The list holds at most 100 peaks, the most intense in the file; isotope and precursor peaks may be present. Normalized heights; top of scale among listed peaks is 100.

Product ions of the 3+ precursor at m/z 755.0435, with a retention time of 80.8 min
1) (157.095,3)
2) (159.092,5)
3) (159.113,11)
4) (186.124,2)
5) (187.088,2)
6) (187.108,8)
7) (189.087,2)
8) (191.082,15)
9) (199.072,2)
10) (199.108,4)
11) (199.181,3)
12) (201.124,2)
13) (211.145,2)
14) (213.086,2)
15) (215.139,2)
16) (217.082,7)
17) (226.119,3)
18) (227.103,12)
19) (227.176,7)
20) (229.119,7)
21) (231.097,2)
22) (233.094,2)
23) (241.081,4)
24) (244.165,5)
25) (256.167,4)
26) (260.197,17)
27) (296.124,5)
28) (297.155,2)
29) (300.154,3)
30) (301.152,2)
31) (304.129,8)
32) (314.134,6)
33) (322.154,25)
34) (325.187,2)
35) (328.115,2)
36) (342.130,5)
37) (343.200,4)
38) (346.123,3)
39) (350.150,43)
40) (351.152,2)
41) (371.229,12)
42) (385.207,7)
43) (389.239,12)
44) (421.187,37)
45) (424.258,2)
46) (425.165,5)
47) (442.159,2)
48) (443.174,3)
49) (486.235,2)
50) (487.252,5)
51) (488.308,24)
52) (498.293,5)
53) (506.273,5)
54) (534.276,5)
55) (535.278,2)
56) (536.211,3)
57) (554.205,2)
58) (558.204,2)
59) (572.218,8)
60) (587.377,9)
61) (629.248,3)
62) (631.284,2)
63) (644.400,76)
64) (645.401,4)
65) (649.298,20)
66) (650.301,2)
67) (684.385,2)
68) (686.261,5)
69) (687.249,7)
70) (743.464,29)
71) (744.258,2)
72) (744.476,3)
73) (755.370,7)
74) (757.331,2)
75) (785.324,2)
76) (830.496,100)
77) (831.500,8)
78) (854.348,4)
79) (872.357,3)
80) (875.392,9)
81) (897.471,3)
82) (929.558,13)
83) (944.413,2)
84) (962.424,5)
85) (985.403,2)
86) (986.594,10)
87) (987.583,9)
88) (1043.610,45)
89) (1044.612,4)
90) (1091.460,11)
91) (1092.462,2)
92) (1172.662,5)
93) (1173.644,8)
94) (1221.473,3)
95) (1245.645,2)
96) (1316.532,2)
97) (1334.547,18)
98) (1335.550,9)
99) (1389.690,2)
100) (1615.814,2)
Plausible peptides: {"YWAIDPESEEGGVSVGVVELK": "high"}
Modifications: none
Monoisotopic mass: 2262.1056 Da
Cleavages seen: 17 of 20
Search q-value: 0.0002
Taxon: Sordaria macrospora
Observed mass: 2262.109 Da
Peptide ends: one end was not made by the enzyme
Identified fragments: 159.092 = immonium W; 159.113 = int(VS-CO); 187.108 = int(VS); 189.087 = int(ES-CO); 199.072 = int(ES-H2O); 199.108 = int(PE-CO); 201.124 = int(ID-CO); 213.086 = int(DP); 217.082 = int(ES); 227.103 = int(PE); 229.119 = int(ID); 256.167 = int(VGV); 260.197 = y2; 296.124 = int(PES-H2O); 300.154 = int(AID); 301.152 = int(GGVS); 314.134 = int(PES); 322.154 = a2; 328.115 = int(ESE-H2O); 342.130 = int(DPE); 343.200 = int(GVSV); 346.123 = int(ESE); 350.150 = b2; 351.152 = b2 isotope; 371.229 = y3-H2O; 385.207 = int(GVVE); 389.239 = y3; 421.187 = b3; 443.174 = int(PESE); 486.235 = int(WAID); 488.308 = y4; 506.273 = a4; 534.276 = b4; 535.278 = b4 isotope; 572.218 = int(PESEE); 587.377 = y5; 631.284 = b5-H2O; 644.400 = y6; 645.401 = y6 isotope; 649.298 = b5; 650.301 = b5 isotope; 743.464 = y7; 830.496 = y8; 831.500 = y8 isotope; 875.392 = b7; 929.558 = y9; 944.413 = b8-H2O; 962.424 = b8; 986.594 = y10; 1043.610 = y11; 1044.612 = y11 isotope; 1091.460 = b9; 1092.462 = b9 isotope; 1172.662 = y12; 1316.532 = b12-H2O; 1334.547 = b12; 1335.550 = b12 isotope

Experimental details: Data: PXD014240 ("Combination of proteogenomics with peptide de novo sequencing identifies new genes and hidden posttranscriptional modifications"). The analysed material came from Sordaria macrospora. Experimental condition: strain: R19027 (wild type); genotype: wild type; genome: PRJNA391581; material: mycelium; time: 7 days; medium: BMM liquid medium; method: trypsin digestion, pH 8. Proteins were proteolysed with trypsin.